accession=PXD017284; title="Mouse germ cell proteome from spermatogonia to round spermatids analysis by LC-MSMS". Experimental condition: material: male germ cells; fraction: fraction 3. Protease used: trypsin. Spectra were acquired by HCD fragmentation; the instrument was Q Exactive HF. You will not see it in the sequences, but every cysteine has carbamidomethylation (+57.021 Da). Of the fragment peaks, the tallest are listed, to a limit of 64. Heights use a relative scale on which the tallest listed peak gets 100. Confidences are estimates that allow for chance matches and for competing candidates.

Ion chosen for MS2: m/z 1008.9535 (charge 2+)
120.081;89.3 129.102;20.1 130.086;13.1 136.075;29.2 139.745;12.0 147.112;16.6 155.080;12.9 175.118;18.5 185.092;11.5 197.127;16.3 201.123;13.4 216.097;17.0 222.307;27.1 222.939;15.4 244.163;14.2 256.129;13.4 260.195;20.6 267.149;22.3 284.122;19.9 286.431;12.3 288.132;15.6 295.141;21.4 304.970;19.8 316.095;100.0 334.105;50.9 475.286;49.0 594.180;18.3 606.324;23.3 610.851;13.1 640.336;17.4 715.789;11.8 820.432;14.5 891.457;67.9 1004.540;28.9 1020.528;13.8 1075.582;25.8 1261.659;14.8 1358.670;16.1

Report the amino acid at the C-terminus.
K = lysine.

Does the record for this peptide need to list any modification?
Yes, it carries oxidation on M3.

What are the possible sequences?
EGM[+15.9949]YDGSWALADVMSQLK, probability 0.99

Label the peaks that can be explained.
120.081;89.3 [unassigned] 129.102;20.1 [y1-H2O] 130.086;13.1 [y1-NH3] 136.075;29.2 [Y immonium] 139.745;12.0 [unassigned] 147.112;16.6 [y1] 155.080;12.9 [unassigned] 175.118;18.5 [unassigned] 185.092;11.5 [unassigned] 197.127;16.3 [unassigned] 201.123;13.4 [unassigned] 216.097;17.0 [SQ internal] 222.307;27.1 [unassigned] 222.939;15.4 [unassigned] 244.163;14.2 [unassigned] 256.129;13.4 [unassigned] 260.195;20.6 [y2] 267.149;22.3 [unassigned] 284.122;19.9 [unassigned] 286.431;12.3 [unassigned] 288.132;15.6 [unassigned] 295.141;21.4 [unassigned] 304.970;19.8 [unassigned] 316.095;100.0 [b3-H2O] 334.105;50.9 [b3] 475.286;49.0 [y4] 594.180;18.3 [b5-H2O] 606.324;23.3 [y5] 610.851;13.1 [unassigned] 640.336;17.4 [unassigned] 715.789;11.8 [unassigned] 820.432;14.5 [unassigned] 891.457;67.9 [y8] 1004.540;28.9 [y9] 1020.528;13.8 [unassigned] 1075.582;25.8 [y10] 1261.659;14.8 [y11] 1358.670;16.1 [unassigned]

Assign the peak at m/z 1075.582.
m/z 1075.582: y10, the last 10 residues (ALADVMSQLK), charge 1+.

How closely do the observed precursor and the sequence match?
Compared with the calculated m/z (1008.9557), the error amounts to -2.2 ppm.

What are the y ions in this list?
y1, y2, y4, y5, y8, y9, y10 and y11.

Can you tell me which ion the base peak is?
m/z 316.095, ion b3-H2O, the first 3 residues (EGM), charge 1+ after loss of water.